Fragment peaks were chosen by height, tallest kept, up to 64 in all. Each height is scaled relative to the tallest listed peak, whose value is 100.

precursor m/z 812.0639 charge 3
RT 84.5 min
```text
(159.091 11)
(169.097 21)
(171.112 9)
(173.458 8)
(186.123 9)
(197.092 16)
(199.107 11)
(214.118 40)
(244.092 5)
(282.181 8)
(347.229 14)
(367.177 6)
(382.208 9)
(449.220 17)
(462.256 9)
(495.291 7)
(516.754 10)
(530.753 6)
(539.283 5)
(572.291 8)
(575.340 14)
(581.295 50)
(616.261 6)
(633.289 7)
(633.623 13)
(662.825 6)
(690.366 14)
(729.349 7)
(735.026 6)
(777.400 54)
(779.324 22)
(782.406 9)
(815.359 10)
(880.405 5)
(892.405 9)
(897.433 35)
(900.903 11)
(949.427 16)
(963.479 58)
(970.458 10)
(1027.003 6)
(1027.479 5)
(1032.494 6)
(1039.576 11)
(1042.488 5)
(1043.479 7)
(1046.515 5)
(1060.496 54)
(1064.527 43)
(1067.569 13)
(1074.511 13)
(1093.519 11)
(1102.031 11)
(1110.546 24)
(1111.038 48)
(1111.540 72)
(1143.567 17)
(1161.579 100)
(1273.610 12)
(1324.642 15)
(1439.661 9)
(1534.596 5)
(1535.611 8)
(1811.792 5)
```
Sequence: VNPAIKENEDYPTWSDLDSLK - confident, 99%
Precursor mass error: -0.0 ppm
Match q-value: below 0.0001
From protein: Prolactin-7D1 (Prl7d1, P04769)
Precursor neutral mass: 2433.170 Da
Residues the ladder does not order: V1-N2, P3-A4, E7-E9, S19-K21
Peak identities: 159.091 immonium W | 169.097 int(PA) | 171.112 int(PT-CO) | 186.123 a(2) | 197.092 b(2)-NH3 | 199.107 int(PT) | 214.118 b(2) | 244.092 int(EN) | 282.181 int(PAI) | 347.229 y(3) | 382.208 b(4) | 462.256 y(4) | 495.291 b(5) | 572.291 y(10)-H2O++ | 575.340 y(5) | 581.295 y(10)++ | 662.825 y(11)++ | 690.366 y(6) | 777.400 y(7) | 963.479 y(8) | 970.458 y(16)++ | 1027.003 y(17)++ | 1046.515 y(9)-H2O | 1064.527 y(9) | 1093.519 b(10)-NH3 | 1102.031 y(19)-H2O++ | 1110.546 b(10) | 1111.038 y(19)++ | 1111.540 y(19)++ 13C | 1143.567 y(10)-H2O | 1161.579 y(10) | 1273.610 b(11) | 1324.642 y(11) | 1439.661 y(12) | 1811.792 y(15)

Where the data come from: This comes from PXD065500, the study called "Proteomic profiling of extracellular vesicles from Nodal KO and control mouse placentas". Sample: Mus musculus. Sample conditions: material: placental extracellular vesicles; time: embryonic day 10.5; extract: size exclusion chromatography EVs, gel band. Peptides were produced with trypsin as the protease. Measurements were performed with Orbitrap Fusion as the instrument.